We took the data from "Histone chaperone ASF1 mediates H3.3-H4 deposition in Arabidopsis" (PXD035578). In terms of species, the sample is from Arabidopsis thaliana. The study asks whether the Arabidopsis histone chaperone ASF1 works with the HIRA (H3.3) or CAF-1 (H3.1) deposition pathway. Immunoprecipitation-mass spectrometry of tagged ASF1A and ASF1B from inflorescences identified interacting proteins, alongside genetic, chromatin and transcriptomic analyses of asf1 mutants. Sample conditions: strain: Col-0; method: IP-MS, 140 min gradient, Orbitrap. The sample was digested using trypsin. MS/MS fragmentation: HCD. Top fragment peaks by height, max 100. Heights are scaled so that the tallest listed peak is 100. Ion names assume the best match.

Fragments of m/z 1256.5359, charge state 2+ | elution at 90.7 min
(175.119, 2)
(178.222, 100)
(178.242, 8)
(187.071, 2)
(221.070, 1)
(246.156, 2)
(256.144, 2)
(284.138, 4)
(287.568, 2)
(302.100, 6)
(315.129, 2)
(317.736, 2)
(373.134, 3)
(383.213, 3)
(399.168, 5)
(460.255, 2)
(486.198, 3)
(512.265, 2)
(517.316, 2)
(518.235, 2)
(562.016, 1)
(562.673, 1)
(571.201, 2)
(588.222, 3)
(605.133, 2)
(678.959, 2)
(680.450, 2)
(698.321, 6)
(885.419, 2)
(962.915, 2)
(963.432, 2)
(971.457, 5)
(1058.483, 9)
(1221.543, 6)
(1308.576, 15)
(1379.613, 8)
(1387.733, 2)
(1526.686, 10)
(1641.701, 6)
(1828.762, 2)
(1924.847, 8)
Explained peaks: 175.12 is y1; 246.16 is y2; 383.21 is y3; 698.32 is y6; 971.46 is y9; 1058.48 is y10; 1221.54 is y11; 1308.58 is y12; 1379.61 is y13; 1526.69 is y14; 1641.70 is y15; 1924.85 is y17; 962.92 is y17^2+; 187.07 is b2; 302.10 is b3; 373.13 is b4; 588.22 is b6; 571.20 is b6-NH3; 315.13 is internal DAQ; 399.17 is internal PWD; 486.20 is internal SPWD
Likeliest peptide: DADAQSPWDFASYSSSVGEEHAR (prob. 0.99)
Mods: none
Elemental formula: C107H150N30O41
Mass error: -0.1 ppm
Explained intensity: 43%
Bond coverage: 15 of 22
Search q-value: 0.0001